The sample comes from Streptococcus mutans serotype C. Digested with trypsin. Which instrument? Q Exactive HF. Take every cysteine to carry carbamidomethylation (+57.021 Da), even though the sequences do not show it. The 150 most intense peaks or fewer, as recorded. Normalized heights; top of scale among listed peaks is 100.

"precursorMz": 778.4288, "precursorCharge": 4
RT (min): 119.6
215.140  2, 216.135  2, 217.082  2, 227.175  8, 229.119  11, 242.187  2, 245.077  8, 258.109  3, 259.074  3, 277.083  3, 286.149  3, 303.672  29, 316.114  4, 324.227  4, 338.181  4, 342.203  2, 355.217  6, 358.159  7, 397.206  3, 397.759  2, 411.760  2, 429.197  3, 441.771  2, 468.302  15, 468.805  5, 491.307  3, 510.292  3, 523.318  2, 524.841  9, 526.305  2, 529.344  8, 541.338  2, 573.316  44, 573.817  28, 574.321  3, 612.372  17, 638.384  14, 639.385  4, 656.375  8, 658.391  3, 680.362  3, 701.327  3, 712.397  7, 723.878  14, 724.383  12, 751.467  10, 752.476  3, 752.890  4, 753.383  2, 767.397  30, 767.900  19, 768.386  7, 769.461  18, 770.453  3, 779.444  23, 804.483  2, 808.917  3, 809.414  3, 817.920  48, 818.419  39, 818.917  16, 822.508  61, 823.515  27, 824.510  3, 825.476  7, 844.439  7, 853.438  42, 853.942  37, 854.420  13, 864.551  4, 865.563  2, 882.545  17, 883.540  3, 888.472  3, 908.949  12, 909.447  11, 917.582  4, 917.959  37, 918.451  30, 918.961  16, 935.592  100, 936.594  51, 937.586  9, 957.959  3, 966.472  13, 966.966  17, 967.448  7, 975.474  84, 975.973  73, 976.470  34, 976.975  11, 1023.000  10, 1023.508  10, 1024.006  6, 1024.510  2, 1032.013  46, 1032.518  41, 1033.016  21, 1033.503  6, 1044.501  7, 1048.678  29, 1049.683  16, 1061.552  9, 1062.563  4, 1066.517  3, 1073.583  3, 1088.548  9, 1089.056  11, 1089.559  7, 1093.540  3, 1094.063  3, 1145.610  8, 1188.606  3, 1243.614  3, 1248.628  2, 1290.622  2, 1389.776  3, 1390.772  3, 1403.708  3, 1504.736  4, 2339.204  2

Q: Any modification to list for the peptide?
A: None.

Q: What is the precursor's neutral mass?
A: Multiplying (m/z − 1.00728) by 4 gives a neutral mass of 3109.686 Da.

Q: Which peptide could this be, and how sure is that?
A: ALLKDAPLLILDEATSSVDTRTEELIQR
ID confidence: 99%
Alternative assignments: -

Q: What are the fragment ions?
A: 217.082: int. DT, 227.175: int. LL, 229.119: int. LD, 242.187: int. LK, 245.077: int. DE, 286.149: y2-NH3, 316.114: int. DEA, 324.227: int. PLL, 342.203: int. ILD, 355.217: b7++, 358.159: int. LDE, 397.206: int. DAPL, 411.760: b8++, 429.197: int. LDEA, 468.302: b9++, 468.805: b9++ isotope, 523.318: b5-H2O, 524.841: b10++, 529.344: y4, 541.338: b5, 573.316: y9++, 573.817: y9++ isotope, 574.321: y9++ 2nd isotope, 612.372: b6, 658.391: y5, 680.362: y11++, 723.878: y12++, 724.383: y12++ isotope, 767.397: y13++, 767.900: y13++ isotope, 804.483: b8-H2O, 808.917: y14-H2O++, 809.414: y14-NH3++, 817.920: y14++, 818.419: y14++ isotope, 818.917: y14++ 2nd isotope, 822.508: b8, 823.515: b8 isotope, 844.439: y15-H2O++, 853.438: y15++, 853.942: y15++ isotope, 888.472: y7, 908.949: y16-H2O++, 909.447: y16-H2O++ isotope, 917.582: b9-H2O, 917.959: y16++, 935.592: b9, 936.594: b9 isotope, 966.472: y17-H2O++, 966.966: y17-NH3++, 975.474: y17++, 975.973: y17++ isotope, 976.470: y17++ 2nd isotope, 976.975: y17++ 3rd isotope, 1023.000: y18-H2O++, 1023.508: y18-H2O++ isotope, 1024.006: y18-H2O++ 2nd isotope, 1024.510: y18-H2O++ 3rd isotope, 1032.013: y18++, 1032.518: y18++ isotope, 1033.016: y18++ 2nd isotope, 1048.678: b10, 1049.683: b10 isotope, 1088.548: y19++, 1089.056: y19++ isotope, 1089.559: y19++ 2nd isotope, 1145.610: y9, 1243.614: y10-NH3
Probable co-eluting peptide: RLGLSEIIVAEAENLTNTDSDVNKIIER, 4+, precursor 778.91. Ions: 656.375: b6, 769.461: b7, 882.545: b8, 1403.708: y12